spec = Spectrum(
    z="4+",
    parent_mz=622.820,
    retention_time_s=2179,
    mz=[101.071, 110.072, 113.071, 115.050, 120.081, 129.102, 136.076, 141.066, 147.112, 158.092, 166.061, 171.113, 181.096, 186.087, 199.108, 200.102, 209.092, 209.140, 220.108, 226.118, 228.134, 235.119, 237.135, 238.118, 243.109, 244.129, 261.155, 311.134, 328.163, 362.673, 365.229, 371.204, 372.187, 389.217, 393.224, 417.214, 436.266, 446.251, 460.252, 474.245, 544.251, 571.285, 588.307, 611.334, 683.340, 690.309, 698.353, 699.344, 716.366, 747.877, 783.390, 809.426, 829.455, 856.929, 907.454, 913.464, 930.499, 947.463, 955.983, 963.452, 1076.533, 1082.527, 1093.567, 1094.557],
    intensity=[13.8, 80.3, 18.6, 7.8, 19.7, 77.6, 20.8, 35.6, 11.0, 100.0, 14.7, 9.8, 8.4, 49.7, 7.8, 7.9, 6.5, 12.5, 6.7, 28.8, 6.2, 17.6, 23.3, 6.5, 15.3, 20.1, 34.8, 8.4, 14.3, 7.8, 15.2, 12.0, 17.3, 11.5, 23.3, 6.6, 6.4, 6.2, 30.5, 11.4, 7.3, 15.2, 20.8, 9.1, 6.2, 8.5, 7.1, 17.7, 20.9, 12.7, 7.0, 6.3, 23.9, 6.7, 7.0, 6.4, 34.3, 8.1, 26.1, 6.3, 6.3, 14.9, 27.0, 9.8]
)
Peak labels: {"147.11": "y1 +K", "261.16": "y2 +N", "389.22": "y3 +Q", "460.25": "y4 +A", "588.31": "y5 +Q", "716.37": "y6 +Q", "829.46": "y7 +L", "930.50": "y8 +T", "1093.57": "y9 +Y", "611.33": "y10^2 +K", "747.88": "y13^2 +SAD", "783.39": "y14^2 +A", "856.93": "y15^2 +F", "907.45": "y16^2 +T", "955.98": "y17^2 +P", "683.34": "y18^3 +H", "186.09": "b2 +NA", "243.11": "b3 +G", "698.35": "b14^2", "129.10": "y1-H2O", "244.13": "y2-NH3", "371.20": "y3-H2O", "372.19": "y3-NH3", "571.29": "y5-NH3", "699.34": "y6-NH3", "913.46": "y8-NH3", "1076.53": "y9-NH3", "947.46": "y17-NH3^2", "158.09": "a2", "171.11": "int PT-CO", "181.10": "int PT-H2O", "199.11": "int PT", "200.10": "int QA", "209.14": "int VH-CO", "228.13": "int AGV", "235.12": "int HP", "237.14": "int VH", "328.16": "int QQA", "393.22": "int GVVH", "417.21": "int PTFA", "101.07": "immonium Q", "110.07": "immonium H", "120.08": "immonium F", "136.08": "immonium Y"}
Plausible peptides:
1. NAGVVHPTFASADKYTLQQAQNK (prob. 99%)
Modifications: none
Share of listed intensity explained: 80%
Backbone bonds with an ion: 18 of 22
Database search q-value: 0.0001
From protein: Class I hydrophobin B (rodB, E9QT94)
Measured neutral mass: 2487.251 Da
Specificity: one end was not made by the enzyme
Order not fixed by the main ion series: N1-A2, S11-D13

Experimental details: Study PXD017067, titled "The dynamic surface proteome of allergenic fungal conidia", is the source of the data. The proteins underwent trypsin digestion. Mass spectrometer used: Q Exactive.